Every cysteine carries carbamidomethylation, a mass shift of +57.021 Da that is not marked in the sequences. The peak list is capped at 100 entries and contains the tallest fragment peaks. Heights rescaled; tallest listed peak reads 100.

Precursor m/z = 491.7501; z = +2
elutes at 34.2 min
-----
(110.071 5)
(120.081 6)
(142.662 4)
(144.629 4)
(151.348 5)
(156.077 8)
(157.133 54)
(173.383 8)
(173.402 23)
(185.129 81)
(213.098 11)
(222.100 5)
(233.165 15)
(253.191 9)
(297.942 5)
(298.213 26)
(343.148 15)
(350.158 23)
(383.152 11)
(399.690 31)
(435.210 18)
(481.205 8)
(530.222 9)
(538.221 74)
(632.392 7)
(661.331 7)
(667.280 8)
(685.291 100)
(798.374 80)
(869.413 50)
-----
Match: IALFGMHGH - confident
Modifications: none; Molecular formula: C45H67N13O10S; Error: +0.2 ppm; Explained intensity: 85%; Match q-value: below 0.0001; Precursor neutral mass: 981.486 Da; Specificity: one end was not made by the enzyme
Explained peaks:
immonium H 110.071
immonium F 120.081
y1 156.077
a2 157.133
b2 185.129
y2 213.098
b3 298.213
y6(2+) 343.148
y3 350.158
internal GMHG 383.152
y7(2+) 399.690
y8(2+) 435.210
y4 481.205
y5 538.221
y6 685.291
y7 798.374
y8 869.413

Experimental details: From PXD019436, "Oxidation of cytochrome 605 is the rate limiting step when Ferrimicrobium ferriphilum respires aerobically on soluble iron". Species: Ferrimicrobium acidiphilum DSM 19497. Conditions of this sample: run type: fraction series; strain: DSM 19497; material: cells; fraction: basic reverse phase fraction 02. Proteolysis was carried out with trypsin. The peptide ions were fragmented by HCD; the mass spectrometer was Orbitrap Fusion.